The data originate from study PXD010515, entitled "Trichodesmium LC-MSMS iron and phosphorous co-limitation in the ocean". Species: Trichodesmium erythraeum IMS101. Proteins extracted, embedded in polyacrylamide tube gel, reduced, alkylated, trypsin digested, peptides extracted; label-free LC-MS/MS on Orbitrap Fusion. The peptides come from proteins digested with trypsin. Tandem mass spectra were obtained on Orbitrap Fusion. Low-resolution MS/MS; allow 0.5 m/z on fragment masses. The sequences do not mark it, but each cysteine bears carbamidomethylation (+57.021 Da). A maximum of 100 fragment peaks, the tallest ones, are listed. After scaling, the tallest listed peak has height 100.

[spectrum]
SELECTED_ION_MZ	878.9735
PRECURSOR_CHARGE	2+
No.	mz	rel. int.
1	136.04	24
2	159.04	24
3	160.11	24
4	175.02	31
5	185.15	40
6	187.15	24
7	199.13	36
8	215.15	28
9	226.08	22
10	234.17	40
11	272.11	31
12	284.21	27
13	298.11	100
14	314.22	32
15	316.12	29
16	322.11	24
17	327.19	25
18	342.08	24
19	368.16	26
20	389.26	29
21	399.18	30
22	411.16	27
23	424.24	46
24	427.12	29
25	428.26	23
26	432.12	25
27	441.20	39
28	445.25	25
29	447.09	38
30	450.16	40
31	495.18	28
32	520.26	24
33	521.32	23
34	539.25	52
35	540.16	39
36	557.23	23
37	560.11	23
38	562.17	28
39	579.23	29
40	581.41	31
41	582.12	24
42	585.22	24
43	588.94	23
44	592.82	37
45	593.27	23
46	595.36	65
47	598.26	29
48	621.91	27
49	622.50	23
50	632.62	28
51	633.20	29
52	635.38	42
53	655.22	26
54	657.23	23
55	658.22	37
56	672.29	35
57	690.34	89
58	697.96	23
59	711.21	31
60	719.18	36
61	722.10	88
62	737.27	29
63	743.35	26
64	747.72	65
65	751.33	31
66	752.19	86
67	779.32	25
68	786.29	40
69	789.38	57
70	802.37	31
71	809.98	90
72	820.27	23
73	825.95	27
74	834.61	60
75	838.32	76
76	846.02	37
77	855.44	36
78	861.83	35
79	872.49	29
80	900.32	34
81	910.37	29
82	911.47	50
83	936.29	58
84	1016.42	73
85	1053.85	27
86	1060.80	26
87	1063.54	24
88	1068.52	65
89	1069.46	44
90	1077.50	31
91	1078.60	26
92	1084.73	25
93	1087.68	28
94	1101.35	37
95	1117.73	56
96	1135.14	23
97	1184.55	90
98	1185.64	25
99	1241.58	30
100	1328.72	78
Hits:
1. DSLLSGPAGGIVGAVQTSK, probability 99%
Modified residues: none
Molecular formula: C75H129N21O27
Theoretical neutral mass: 1755.9367 Da
Error: -2.4 ppm
Backbone bonds with an ion: 12 of 18
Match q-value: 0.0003
Measured neutral mass: 1755.932 Da
Peak labels: 234.17 is y2; 562.17 is y5; 633.20 is y6; 690.34 is y7; 789.38 is y8; 1016.42 is y11; 1087.68 is y12; 1184.55 is y13; 592.82 is y13(2+); 1241.58 is y14; 1328.72 is y15; 316.12 is b3; 855.44 is b10; 445.25 is y4-18; 298.11 is b3-18; 411.16 is b4-18; 175.02 is a2; 1185.64 is y13 13C